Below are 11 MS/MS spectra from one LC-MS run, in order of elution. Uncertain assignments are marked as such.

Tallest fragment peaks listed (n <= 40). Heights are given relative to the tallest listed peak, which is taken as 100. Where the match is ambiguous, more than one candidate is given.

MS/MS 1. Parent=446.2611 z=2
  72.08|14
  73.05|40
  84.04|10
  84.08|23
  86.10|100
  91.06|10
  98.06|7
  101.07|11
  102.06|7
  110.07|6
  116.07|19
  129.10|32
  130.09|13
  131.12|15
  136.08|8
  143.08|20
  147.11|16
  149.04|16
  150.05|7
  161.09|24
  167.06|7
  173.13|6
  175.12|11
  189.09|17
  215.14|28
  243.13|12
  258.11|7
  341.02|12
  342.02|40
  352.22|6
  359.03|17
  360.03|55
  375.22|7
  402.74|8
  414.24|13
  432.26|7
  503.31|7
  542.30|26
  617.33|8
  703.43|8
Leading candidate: STSIKLDK, firm, 99%
Modified residues: none | Bond coverage: 4 of 7 | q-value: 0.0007 | Observed mass: 890.508 Da
Ion assignments: 86.10 (Imm-L/I), 129.10 (y1-H2O), 161.09 (a2), 84.08 (Imm-K-NH3), 189.09 (b2), 147.11 (y1), 130.09 (y1-NH3), 703.43 (y6), 402.74 (y7++), 258.11 (b3-H2O), 375.22 (y3), 352.22 (y6++)

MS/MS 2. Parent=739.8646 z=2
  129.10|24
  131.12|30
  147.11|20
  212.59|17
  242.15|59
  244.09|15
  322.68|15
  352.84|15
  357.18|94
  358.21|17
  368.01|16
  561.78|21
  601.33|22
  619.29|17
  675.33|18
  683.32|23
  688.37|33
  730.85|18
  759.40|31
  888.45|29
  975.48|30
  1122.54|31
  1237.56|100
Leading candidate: IQDFSEASSRPNK, firm, 99%
Modified residues: none | Bond coverage: 10 of 12 | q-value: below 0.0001 | Observed mass: 1477.715 Da
Ion assignments: 1237.56 (y11), 357.18 (b3), 242.15 (b2), 688.37 (y6), 759.40 (y7), 1122.54 (y10), 975.48 (y9), 888.45 (y8), 129.10 (y1-H2O), 683.32 (y12++), 601.33 (y5), 561.78 (y10++), 147.11 (y1), 730.85 (p-H2O++), 619.29 (y11++), 358.21 (y3), 244.09 (QD internal)

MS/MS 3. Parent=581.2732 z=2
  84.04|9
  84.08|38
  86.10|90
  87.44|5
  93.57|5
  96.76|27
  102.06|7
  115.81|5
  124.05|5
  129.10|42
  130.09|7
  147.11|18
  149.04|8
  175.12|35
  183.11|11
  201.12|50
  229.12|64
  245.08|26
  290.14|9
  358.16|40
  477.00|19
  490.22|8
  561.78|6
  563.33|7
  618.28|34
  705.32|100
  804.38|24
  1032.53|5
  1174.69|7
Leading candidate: IDEVSGAAEDR, firm, 99%
Modified residues: none | Bond coverage: 7 of 10 | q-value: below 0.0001 | Observed mass: 1160.532 Da
Ion assignments: 705.32 (y7), 86.10 (Imm-L/I), 229.12 (b2), 201.12 (a2), 358.16 (b3), 175.12 (y1), 618.28 (y6), 245.08 (DE internal), 804.38 (y8), 84.04 (Imm-E-H2O), 290.14 (y2), 490.22 (y4), 102.06 (Imm-E)

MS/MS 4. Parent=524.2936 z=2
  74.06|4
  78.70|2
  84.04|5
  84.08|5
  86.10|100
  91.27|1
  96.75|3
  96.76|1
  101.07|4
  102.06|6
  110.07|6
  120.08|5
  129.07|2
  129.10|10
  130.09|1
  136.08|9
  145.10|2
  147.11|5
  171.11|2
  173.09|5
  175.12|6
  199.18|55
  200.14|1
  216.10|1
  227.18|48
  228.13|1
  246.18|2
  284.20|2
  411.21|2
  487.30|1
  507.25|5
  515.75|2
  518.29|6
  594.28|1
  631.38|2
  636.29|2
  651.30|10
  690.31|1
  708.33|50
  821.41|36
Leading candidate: ILIGGSTGSSR, firm, 99%
Modified residues: none | Bond coverage: 6 of 10 | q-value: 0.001 | Observed mass: 1046.573 Da
Ion assignments: 86.10 (Imm-L/I), 199.18 (a2), 708.33 (y8), 227.18 (b2), 821.41 (y9), 651.30 (y7), 175.12 (y1), 507.25 (y5), 74.06 (Imm-T), 171.11 (IG internal), 411.21 (y9++), 284.20 (LIG internal), 594.28 (y6), 228.13 (IGG internal), 690.31 (y8-H2O)

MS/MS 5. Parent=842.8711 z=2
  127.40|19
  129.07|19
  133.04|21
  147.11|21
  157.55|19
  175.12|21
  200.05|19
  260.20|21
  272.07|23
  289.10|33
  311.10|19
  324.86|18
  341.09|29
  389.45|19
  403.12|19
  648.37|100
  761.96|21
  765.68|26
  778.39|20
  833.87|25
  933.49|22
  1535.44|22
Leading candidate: QC(+57.02)C(+57.02)STDGVEPQYIK, good, 90%
Modified residues: carbamidomethylation on C2 and carbamidomethylation on C3 | Bond coverage: 4 of 13 | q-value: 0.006 | Observed mass: 1683.728 Da
Ion assignments: 648.37 (y5), 289.10 (b2), 833.87 (p-H2O++), 272.07 (b2-NH3), 147.11 (y1), 260.20 (y2), 133.04 (Imm-C(cam))

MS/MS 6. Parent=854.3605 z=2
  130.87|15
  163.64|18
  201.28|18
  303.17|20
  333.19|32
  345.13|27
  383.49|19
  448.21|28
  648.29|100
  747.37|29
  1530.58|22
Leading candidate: (+42.01)-MNGEETQEVAEDGTR, good, 90%
Modified residues: acetylation on the N-terminus | Bond coverage: 5 of 14 | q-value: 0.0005 | Observed mass: 1706.706 Da
Ion assignments: 648.29 (y6), 333.19 (y3), 747.37 (y7), 448.21 (y4), 345.13 (b3)

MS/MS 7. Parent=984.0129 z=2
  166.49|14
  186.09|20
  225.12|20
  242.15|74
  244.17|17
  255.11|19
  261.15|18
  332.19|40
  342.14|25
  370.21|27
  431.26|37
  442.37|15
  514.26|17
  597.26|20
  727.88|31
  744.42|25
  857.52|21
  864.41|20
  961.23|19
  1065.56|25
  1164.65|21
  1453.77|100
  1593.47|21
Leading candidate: LQQGSPGNNVDIAELVANK, good, 90%
Modified residues: none | Bond coverage: 8 of 18 | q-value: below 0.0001 | Observed mass: 1966.011 Da
Ion assignments: 1453.77 (y14), 242.15 (b2), 332.19 (y3), 431.26 (y4), 370.21 (b3), 744.42 (y7), 857.52 (y8), 186.09 (QG internal), 225.12 (b2-NH3), 261.15 (y2), 514.26 (b5)

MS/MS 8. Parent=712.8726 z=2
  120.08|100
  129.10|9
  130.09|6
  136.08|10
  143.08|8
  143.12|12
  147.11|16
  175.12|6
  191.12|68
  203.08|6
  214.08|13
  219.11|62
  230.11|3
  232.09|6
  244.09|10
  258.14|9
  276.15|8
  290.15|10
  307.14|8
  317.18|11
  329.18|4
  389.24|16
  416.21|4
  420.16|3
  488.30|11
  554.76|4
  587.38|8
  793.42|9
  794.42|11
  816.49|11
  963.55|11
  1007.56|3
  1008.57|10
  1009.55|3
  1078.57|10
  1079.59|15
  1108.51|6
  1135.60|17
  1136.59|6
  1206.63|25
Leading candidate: FAAGDFTQVVLEK, firm, 99%
Modified residues: none | Bond coverage: 10 of 12 | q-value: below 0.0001 | Observed mass: 1423.731 Da
Ion assignments: 120.08 (Imm-F), 191.12 (a2), 219.11 (b2), 1206.63 (y11), 1135.60 (y10), 147.11 (y1), 389.24 (y3), 816.49 (y7), 963.55 (y8), 488.30 (y4), 244.09 (AGD internal), 1078.57 (y9), 290.15 (b3), 129.10 (y1-H2O), 258.14 (y2-H2O), 587.38 (y5), 276.15 (y2), 143.08 (AA internal), 130.09 (y1-NH3), 329.18 (TQV internal), 230.11 (TQ internal)

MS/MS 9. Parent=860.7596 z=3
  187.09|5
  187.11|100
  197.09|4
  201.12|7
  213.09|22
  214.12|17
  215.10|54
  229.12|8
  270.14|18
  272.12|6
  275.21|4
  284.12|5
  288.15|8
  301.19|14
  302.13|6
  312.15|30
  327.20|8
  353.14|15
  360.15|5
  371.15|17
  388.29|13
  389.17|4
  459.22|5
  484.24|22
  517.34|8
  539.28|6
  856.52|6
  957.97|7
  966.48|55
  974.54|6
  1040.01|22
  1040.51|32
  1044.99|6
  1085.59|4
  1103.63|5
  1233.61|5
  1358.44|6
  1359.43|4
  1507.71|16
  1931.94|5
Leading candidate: DVSSLFPDVINC(+57.02)MQTENLELKK, good, 90%
Modified residues: carbamidomethylation on C12 | Bond coverage: 10 of 21 | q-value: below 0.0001 | Observed mass: 2579.257 Da
Ion assignments: 187.11 (a2), 966.48 (y16++), 215.10 (b2), 1040.51 (y17++ isotope), 312.15 (PDV internal), 1040.01 (y17++), 213.09 (PD internal), 484.24 (b5-H2O), 270.14 (SSL-H2O internal), 371.15 (b4-H2O), 1507.71 (y12), 388.29 (y3), 517.34 (y4), 288.15 (SSL internal), 327.20 (VIN internal), 957.97 (y16-NH3++), 201.12 (SL internal), 302.13 (b3), 539.28 (PDVIN internal), 974.54 (y8), 1931.94 (y16), 459.22 (FPDV internal), 360.15 (FPD internal), 284.12 (b3-H2O), 275.21 (y2), 389.17 (b4), 1085.59 (y9-NH3), 197.09 (b2-H2O)

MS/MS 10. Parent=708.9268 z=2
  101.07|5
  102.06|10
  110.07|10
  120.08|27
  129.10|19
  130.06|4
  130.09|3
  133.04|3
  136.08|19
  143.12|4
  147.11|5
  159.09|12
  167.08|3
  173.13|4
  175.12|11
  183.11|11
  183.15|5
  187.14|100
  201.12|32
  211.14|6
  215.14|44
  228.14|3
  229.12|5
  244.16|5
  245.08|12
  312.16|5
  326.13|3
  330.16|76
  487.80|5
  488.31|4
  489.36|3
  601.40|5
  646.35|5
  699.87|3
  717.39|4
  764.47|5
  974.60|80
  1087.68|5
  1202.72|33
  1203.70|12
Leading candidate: TIDLPLYITLVR, firm, 99%
Modified residues: none | Bond coverage: 7 of 11 | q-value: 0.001 | Observed mass: 1415.839 Da
Ion assignments: 187.14 (a2), 974.60 (y8), 330.16 (b3), 215.14 (b2), 1202.72 (y10), 201.12 (ID-CO internal), 136.08 (Imm-Y), 175.12 (y1), 211.14 (LP internal), 601.40 (y5), 1087.68 (y9), 764.47 (y6), 312.16 (b3-H2O), 183.15 (LP-CO internal), 229.12 (ID internal), 487.80 (y8++), 488.31 (y4)

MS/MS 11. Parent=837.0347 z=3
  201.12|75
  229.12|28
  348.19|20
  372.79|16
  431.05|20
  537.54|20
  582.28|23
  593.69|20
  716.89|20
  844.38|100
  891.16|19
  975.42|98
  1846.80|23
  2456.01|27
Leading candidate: DLSTWLDDVMDGSVMFDSFNSK, tentative, 60%; other, tentative, 40%
Observed mass: 2508.082 Da
Ion assignments: 844.38 (y7), 975.42 (y8), 201.12 (a2), 229.12 (b2), 582.28 (y5), 348.19 (y3)

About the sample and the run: Species of origin: Trichoplax sp. H2. Sample details: material: whole animals. Protease used: trypsin. Fragment spectra were generated by HCD and measured on Q Exactive.